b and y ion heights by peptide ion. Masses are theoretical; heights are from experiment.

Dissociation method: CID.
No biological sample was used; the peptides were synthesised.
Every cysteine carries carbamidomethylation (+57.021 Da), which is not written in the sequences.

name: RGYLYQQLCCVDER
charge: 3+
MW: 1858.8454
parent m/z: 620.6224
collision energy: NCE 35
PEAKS
    304.16,0.12 "y2"
    327.17,0.04 "b5(2+)"
    339.65,0.05 "y5(2+)"
    377.19,0.03 "b3"
    391.20,0.14 "b6(2+)"
    419.19,0.42 "y3"
    455.23,0.29 "b7(2+)"
    476.20,0.18 "y7(2+)"
    490.28,0.23 "b4"
    511.77,1.00 "b8(2+)"
    518.26,0.12 "y4"
    540.23,0.13 "y8(2+)"
    591.79,0.47 "b9(2+)"
    604.26,0.18 "y9(2+)"
    653.34,0.25 "b5"
    671.81,0.07 "b10(2+)"
    678.29,0.31 "y5"
    685.79,0.05 "y10(2+)"
    721.34,0.32 "b11(2+)"
    742.34,0.03 "y11(2+)"
    778.85,0.11 "b12(2+)"
    781.40,0.13 "b6"
    823.87,0.02 "y12(2+)"
    838.32,0.88 "y6"
    843.37,0.13 "b13(2+)"
    909.46,0.24 "b7"
    951.40,0.23 "y7"
    1022.54,0.11 "b8"
    1079.46,0.07 "y8"
    1182.57,0.02 "b9"

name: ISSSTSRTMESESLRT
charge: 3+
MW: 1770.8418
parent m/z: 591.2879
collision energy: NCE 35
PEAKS
    201.12,0.05 "b2"
    276.17,0.03 "y2"
    360.19,0.01 "b7(2+)"
    375.19,0.03 "b4"
    389.25,0.04 "y3"
    410.71,0.02 "b8(2+)"
    476.24,0.14 "b5"
    527.25,0.06 "y9(2+)"
    540.75,0.10 "b10(2+)"
    563.27,0.06 "b6"
    584.27,0.02 "b11(2+)"
    605.33,0.07 "y5"
    648.79,0.17 "b12(2+)"
    692.36,0.11 "y6"
    699.34,0.23 "y12(2+)"
    719.37,0.02 "b7"
    742.85,0.23 "y13(2+)"
    748.85,0.06 "b14(2+)"
    786.37,1.00 "y14(2+)"
    820.42,0.07 "b8"
    821.40,0.12 "y7"
    826.90,0.16 "b15(2+)"
    829.89,0.51 "y15(2+)"
    951.46,0.01 "b9"
    952.44,0.01 "y8"

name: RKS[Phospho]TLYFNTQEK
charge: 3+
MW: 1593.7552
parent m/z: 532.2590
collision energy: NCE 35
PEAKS
    226.60,0.02 "b3(2+)"
    253.13,0.02 "y4(2+)"
    276.16,0.24 "y2"
    277.13,0.04 "b4(2+)"
    285.20,0.30 "b2"
    310.16,0.12 "y5(2+)"
    333.67,0.07 "b5(2+)"
    383.69,0.18 "y6(2+)"
    404.21,0.06 "y3"
    415.20,0.17 "b6(2+)"
    452.20,0.05 "b3"
    465.22,0.28 "y7(2+)"
    488.74,0.22 "b7(2+)"
    505.26,0.25 "y4"
    521.76,0.02 "y8(2+)"
    545.76,0.04 "b8(2+)"
    553.25,0.01 "b4"
    572.29,0.05 "y9(2+)"
    596.28,0.03 "b9(2+)"
    619.30,0.63 "y5"
    660.31,0.05 "b10(2+)"
    666.33,0.15 "b5"
    724.83,0.15 "b11(2+)"
    766.37,1.00 "y6"
    829.40,0.08 "b6"
    929.44,0.47 "y7"
    976.47,0.02 "b7"

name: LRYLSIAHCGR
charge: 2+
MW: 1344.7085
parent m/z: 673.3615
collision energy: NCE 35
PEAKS
    232.14,0.05 "y2"
    270.19,0.22 "b2"
    300.64,0.04 "y5(2+)"
    317.19,0.02 "b5(2+)"
    357.18,0.04 "y6(2+)"
    373.73,0.02 "b6(2+)"
    392.17,0.18 "y3"
    400.70,0.04 "y7(2+)"
    409.25,0.02 "b7(2+)"
    433.26,0.08 "b3"
    457.24,0.02 "y8(2+)"
    477.78,0.15 "b8(2+)"
    529.23,0.37 "y4"
    538.77,0.15 "y9(2+)"
    546.34,0.10 "b4"
    557.79,0.15 "b9(2+)"
    586.31,0.22 "b10(2+)"
    600.27,0.54 "y5"
    616.82,0.16 "y10(2+)"
    633.37,0.15 "b5"
    713.35,0.26 "y6"
    746.46,0.20 "b6"
    800.38,0.67 "y7"
    817.49,0.46 "b7"
    913.47,0.40 "y8"
    954.55,0.46 "b8"
    1076.53,1.00 "y9"
    1114.58,0.04 "b9"
    1171.60,0.21 "b10"

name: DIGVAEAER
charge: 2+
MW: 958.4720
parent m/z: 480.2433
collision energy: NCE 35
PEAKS
    175.12,0.02 "y1"
    229.12,0.28 "b2"
    286.14,0.16 "b3"
    304.16,0.03 "y2"
    366.19,0.03 "y7(2+)"
    375.20,0.08 "y3"
    385.21,0.51 "b4"
    422.73,0.02 "y8(2+)"
    456.25,0.11 "b5"
    504.24,0.15 "y4"
    575.28,1.00 "y5"
    585.29,0.05 "b6"
    656.33,0.03 "b7"
    674.35,0.06 "y6"
    731.37,0.88 "y7"
    785.37,0.02 "b8"

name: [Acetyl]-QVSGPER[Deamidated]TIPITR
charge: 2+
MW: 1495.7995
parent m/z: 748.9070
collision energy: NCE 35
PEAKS
    270.14,0.02 "b2"
    276.17,0.04 "y2"
    357.18,0.02 "b3"
    414.20,0.01 "b4"
    486.30,1.00 "y4"
    542.31,0.03 "y9(2+)"
    570.82,0.05 "y10(2+)"
    599.39,0.09 "y5"
    614.34,0.13 "y11(2+)"
    640.29,0.02 "b6"
    661.85,0.02 "b12(2+)"
    663.87,0.13 "y12(2+)"
    700.44,0.10 "y6"
    797.38,0.03 "b7"
    857.52,0.01 "y7"
    898.43,0.10 "b8"
    1011.51,0.13 "b9"
    1083.62,0.07 "y9"
    1140.64,0.08 "y10"
    1221.65,0.04 "b11"
    1227.67,0.04 "y11"

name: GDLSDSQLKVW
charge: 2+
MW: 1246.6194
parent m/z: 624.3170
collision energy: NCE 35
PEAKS
    205.10,0.29 "y1"
    286.14,0.02 "b3"
    304.17,0.26 "y2"
    373.17,0.03 "b4"
    432.26,0.20 "y3"
    472.74,0.05 "b9(2+)"
    481.75,0.02 "y8(2+)"
    488.20,0.05 "b5"
    522.27,0.20 "b10(2+)"
    538.29,0.05 "y9(2+)"
    545.34,0.12 "y4"
    575.23,0.04 "b6"
    595.81,0.07 "y10(2+)"
    673.40,0.03 "y5"
    703.29,0.06 "b7"
    760.44,0.09 "y6"
    816.37,0.20 "b8"
    875.46,0.05 "y7"
    944.47,0.34 "b9"
    962.49,0.08 "y8"
    1043.54,1.00 "b10"

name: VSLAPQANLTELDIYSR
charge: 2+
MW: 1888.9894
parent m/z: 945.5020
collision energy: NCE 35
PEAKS
    300.19,0.02 "b3"
    371.23,0.07 "b4"
    425.21,0.09 "y3"
    538.30,0.06 "y4"
    596.34,0.01 "b6"
    647.84,0.01 "y11(2+)"
    653.33,0.08 "y5"
    667.38,0.03 "b7"
    760.39,1.00 "y13(2+)"
    766.41,0.05 "y6"
    781.42,0.02 "b8"
    795.91,0.35 "y14(2+)"
    852.45,0.09 "y15(2+)"
    894.50,0.05 "b9"
    895.45,0.06 "y7"
    996.50,0.13 "y8"
    1109.58,0.06 "y9"
    1124.59,0.02 "b11"
    1223.63,0.08 "y10"
    1294.66,0.03 "y11"
    1352.71,0.02 "b13"
    1422.72,0.02 "y12"
    1465.79,0.03 "b14"
    1519.78,0.25 "y13"
    1590.81,0.02 "y14"

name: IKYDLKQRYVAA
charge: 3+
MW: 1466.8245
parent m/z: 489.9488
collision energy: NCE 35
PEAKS
    161.09,0.02 "y2"
    242.19,0.10 "b2"
    354.20,0.01 "y6(2+)"
    381.23,0.03 "b6(2+)"
    405.25,0.03 "b3"
    418.24,0.06 "y7(2+)"
    423.22,0.02 "y4"
    445.26,0.06 "b7(2+)"
    474.78,0.78 "y8(2+)"
    520.28,0.45 "b4"
    523.31,0.02 "b8(2+)"
    532.30,0.05 "y9(2+)"
    579.32,0.03 "y5"
    604.84,0.07 "b9(2+)"
    613.83,1.00 "y10(2+)"
    633.36,0.09 "b5"
    654.38,0.16 "b10(2+)"
    677.88,0.29 "y11(2+)"
    689.90,0.20 "b11(2+)"
    707.38,0.12 "y6"
    761.46,0.02 "b6"

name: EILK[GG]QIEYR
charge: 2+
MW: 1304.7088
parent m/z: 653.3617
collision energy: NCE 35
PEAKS
    243.13,0.11 "b2"
    338.18,0.74 "y2"
    356.22,0.16 "b3"
    363.71,0.01 "b5(2+)"
    467.22,0.78 "y3"
    475.76,0.54 "y6(2+)"
    484.77,0.03 "b7(2+)"
    532.30,0.85 "y7(2+)"
    580.31,0.84 "y4"
    588.84,0.12 "y8(2+)"
    598.36,0.20 "b4"
    708.37,1.00 "y5"
    726.41,0.12 "b5"
    839.50,0.18 "b6"
    950.51,0.57 "y6"
    968.54,0.28 "b7"
    1063.59,0.16 "y7"
    1131.60,0.12 "b8"
    1176.67,0.03 "y8"